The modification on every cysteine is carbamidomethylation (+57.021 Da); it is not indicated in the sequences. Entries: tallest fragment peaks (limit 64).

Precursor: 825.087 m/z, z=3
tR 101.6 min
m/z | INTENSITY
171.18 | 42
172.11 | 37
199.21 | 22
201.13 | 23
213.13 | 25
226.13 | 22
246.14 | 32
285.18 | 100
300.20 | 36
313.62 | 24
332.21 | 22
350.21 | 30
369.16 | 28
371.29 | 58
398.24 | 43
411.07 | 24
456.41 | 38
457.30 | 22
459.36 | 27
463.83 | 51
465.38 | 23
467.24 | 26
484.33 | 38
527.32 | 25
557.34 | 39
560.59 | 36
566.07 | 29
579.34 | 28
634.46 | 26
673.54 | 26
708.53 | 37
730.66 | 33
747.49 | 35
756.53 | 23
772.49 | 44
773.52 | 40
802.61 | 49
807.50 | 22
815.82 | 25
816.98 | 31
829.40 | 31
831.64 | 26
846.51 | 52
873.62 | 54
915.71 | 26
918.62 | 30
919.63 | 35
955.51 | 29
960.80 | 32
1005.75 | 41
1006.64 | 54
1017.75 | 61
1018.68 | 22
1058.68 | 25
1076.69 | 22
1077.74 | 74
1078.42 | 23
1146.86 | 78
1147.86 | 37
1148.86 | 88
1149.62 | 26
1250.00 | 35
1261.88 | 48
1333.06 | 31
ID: NGLIEGYVPDPTAEGSAELTQALK [0.99]
Elemental formula: C108H173N27O39
Calculated monoisotopic mass: 2472.2384 Da
Backbone bonds with an ion: 14 of 23
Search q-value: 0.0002
From protein: Polyribonucleotide nucleotidyltransferase (pnp, Q9RSR1)
Protein's organism: Deinococcus radiodurans
Measured neutral mass: 2472.239 Da
What each peak is: 459.36: y4, 560.59: y5, 673.54: y6, 802.61: y7, 873.62: y8, 960.80: y9, 1017.75: y10, 1146.86: y11, 708.53: y14++, 285.18: b3, 398.24: b4, 527.32: b5, 747.49: b7, 846.51: b8, 1058.68: b10, 1018.68: y10 M+1, 1147.86: y11 M+1

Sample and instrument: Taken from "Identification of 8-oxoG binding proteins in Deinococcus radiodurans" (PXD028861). Source species: Deinococcus radiodurans R1 = ATCC 13939 = DSM 20539. The study searches for proteins in Deinococcus radiodurans that preferentially bind RNA carrying the oxidative lesion 8-oxoG. Whole-cell lysates were pulled down with biotinylated RNA oligonucleotides carrying 8-oxoG or unmodified guanine, and the bound proteins were identified by LC-MS/MS and compared between the two baits. Sample conditions: strain: R1 (ATCC 13939); material: whole-cell lysate; genotype: wild type; treatment: 8-oxoG-modified RNA bait; medium: TGY; time: harvested at OD600 0.8; extract: RNA affinity pull-down eluate. Proteolysis: trypsin. Fragmentation mode: HCD. Fragment tolerance: 0.5 m/z.